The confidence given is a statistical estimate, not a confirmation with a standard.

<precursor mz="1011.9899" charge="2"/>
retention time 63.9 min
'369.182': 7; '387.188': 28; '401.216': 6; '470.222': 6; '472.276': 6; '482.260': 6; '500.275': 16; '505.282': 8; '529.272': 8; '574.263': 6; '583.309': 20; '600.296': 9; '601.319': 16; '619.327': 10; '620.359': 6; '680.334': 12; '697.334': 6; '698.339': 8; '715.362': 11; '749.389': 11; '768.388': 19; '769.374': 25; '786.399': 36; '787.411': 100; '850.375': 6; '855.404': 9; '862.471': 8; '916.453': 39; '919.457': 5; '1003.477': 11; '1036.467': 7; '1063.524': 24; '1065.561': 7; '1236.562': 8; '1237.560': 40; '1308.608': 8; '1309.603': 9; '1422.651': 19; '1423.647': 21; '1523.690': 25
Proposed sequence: SVAEITNAC(pam)FEPANQMVK, 99%
Modifications: propionamide on C9
Precursor mass error: +5.0 ppm
Explained intensity: 82%
Bonds covered: 10 of 17
Peptide ends: one end was not made by the enzyme
Fragment matches: 369.182 [b4-H2O]; 387.188 [b4]; 472.276 [a5]; 482.260 [b5-H2O]; 500.275 [b5]; 505.282 [y4]; 583.309 [b6-H2O]; 601.319 [b6]; 619.327 [y5]; 698.339 [b7-NH3]; 715.362 [b7]; 768.388 [b8-H2O]; 769.374 [b8-NH3]; 786.399 [b8]; 787.411 [y7]; 916.453 [y8]; 1003.477 [parent-NH3^2]; 1063.524 [y9]; 1236.562 [b11]; 1237.560 [y10]; 1308.608 [y11]; 1309.603 [y11 isotope]; 1422.651 [y12]; 1423.647 [y12 isotope]; 1523.690 [y13]

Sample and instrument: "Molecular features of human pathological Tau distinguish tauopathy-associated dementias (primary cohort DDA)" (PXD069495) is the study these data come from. The sample was sourced from Homo sapiens. The proteins were cleaved with trypsin. Acquisition instrument: timsTOF Pro.